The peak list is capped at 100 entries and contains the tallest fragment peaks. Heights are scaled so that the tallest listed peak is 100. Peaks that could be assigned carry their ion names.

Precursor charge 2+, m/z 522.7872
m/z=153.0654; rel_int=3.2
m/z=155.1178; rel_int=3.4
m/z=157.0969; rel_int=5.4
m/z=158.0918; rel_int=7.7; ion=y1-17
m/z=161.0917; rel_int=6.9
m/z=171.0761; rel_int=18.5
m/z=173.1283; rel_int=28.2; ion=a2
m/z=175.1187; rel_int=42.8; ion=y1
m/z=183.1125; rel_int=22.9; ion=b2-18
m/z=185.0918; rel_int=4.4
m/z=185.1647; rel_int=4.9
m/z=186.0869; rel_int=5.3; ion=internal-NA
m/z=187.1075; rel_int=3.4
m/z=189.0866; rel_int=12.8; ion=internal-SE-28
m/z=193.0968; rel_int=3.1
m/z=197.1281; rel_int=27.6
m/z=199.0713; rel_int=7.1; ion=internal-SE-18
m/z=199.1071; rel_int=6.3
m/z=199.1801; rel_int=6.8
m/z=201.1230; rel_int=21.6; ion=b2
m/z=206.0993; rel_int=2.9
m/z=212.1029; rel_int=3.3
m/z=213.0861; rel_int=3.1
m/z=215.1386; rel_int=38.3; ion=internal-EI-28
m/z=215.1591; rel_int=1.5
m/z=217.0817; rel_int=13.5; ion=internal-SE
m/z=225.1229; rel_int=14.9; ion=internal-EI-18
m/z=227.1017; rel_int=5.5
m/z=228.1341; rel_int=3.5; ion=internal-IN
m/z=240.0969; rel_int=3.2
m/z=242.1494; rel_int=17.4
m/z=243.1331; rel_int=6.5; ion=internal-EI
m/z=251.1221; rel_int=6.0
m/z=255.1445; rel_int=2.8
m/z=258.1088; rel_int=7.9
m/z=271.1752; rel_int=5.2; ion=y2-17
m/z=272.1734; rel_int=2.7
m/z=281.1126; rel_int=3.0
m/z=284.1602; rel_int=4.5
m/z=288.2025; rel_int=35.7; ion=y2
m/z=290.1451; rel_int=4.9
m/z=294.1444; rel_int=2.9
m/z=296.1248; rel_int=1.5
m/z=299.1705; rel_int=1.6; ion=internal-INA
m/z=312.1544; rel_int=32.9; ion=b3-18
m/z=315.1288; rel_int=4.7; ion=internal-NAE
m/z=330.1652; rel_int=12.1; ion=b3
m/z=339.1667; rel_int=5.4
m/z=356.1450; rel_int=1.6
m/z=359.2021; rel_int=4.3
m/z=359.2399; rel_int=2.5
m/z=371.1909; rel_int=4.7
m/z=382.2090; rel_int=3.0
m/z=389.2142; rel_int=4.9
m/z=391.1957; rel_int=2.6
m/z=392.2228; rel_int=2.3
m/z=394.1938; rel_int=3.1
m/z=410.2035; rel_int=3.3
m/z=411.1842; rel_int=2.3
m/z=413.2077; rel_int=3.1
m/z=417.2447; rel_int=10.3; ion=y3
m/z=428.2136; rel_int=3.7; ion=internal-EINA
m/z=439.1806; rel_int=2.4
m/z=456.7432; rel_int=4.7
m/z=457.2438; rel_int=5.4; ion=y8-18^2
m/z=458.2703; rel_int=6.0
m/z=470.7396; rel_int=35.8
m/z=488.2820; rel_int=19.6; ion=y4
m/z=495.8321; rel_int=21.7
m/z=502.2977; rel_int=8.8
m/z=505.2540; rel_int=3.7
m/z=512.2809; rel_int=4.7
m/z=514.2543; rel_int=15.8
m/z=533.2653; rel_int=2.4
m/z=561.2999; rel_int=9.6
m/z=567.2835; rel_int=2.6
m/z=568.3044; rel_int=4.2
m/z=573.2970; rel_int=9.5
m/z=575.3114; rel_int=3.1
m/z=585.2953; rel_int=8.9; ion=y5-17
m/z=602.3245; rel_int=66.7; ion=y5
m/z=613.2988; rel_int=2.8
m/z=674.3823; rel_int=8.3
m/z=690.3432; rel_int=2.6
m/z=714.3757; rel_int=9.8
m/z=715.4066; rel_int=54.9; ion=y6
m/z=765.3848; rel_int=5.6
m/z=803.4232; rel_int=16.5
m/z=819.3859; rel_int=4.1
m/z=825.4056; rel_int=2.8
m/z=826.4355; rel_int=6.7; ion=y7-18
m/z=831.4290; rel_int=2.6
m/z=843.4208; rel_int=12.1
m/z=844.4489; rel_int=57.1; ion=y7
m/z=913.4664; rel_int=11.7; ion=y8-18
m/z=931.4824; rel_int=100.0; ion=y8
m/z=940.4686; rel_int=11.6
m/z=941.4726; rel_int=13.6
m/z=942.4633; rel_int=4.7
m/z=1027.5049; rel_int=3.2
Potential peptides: {"ISEINAEIR": "almost certain"}
Monoisotopic mass: 1043.5611 Da
Bond coverage: 8 of 8
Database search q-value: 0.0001
Taxon: Ruegeria pomeroyi
Measured neutral mass: 1043.560 Da
Probably co-isolated: LQEIGISER (2+), giving 242.15 is b2 | 371.19 is b3 | 391.20 is y3 | 561.30 is y5 | 674.38 is y6 | 803.42 is y7

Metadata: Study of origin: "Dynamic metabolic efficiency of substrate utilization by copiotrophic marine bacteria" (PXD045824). Species in the dataset: Alteromonas macleodii and Ruegeria pomeroyi DSS-3. Proteolysis: trypsin. Instrument: Orbitrap Fusion.